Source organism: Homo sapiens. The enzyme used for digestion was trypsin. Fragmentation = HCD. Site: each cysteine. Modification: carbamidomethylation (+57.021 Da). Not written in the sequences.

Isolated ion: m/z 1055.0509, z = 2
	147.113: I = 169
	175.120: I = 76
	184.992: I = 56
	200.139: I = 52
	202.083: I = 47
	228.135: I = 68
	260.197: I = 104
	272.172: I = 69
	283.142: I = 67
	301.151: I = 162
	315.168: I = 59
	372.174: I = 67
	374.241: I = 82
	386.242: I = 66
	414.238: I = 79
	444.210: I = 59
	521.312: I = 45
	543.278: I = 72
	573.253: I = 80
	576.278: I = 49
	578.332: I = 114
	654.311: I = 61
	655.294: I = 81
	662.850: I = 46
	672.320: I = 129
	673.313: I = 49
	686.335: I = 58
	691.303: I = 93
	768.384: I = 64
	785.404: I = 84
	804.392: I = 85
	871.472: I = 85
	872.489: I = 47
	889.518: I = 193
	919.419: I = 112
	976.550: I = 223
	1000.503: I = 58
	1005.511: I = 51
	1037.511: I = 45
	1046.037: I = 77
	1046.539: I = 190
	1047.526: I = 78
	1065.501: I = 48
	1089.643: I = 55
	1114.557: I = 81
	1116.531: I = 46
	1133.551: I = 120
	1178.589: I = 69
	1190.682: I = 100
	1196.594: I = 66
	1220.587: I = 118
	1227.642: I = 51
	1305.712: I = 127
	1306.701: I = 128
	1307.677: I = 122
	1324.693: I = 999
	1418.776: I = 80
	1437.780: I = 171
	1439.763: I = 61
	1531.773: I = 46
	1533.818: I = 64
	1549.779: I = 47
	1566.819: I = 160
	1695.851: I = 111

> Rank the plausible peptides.
VSNLEELPLNEYREYIK
Reliability: 99%

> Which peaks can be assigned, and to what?
y_1 (147.113); internal-NL-CO (200.139); internal-SN (202.083); internal-NL (228.135); y_2 (260.197); b_3-H2O (283.142); b_3 (301.151); internal-SNL (315.168); a_4 (386.242); b_4 (414.238); internal-SNLE (444.210); b_5 (543.278); b_6-H2O (654.311); b_6-NH3 (655.294); y_10(2+) (662.850); b_6 (672.320); b_7-NH3 (768.384); b_7 (785.404); y_6 (871.472); y_7 (1000.503); y_16(2+) (1005.511); precursor-H2O(2+) (1046.037); precursor-NH3(2+) (1046.539); y_8 (1114.557); y_9 (1227.642); y_10-NH3 (1307.677); y_10 (1324.693); y_11 (1437.780); y_12-NH3 (1549.779); y_12 (1566.819); y_13 (1695.851)

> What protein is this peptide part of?
Ferroptosis suppressor protein 1 (AIFM2, Q9BRQ8), residues 209 to 225.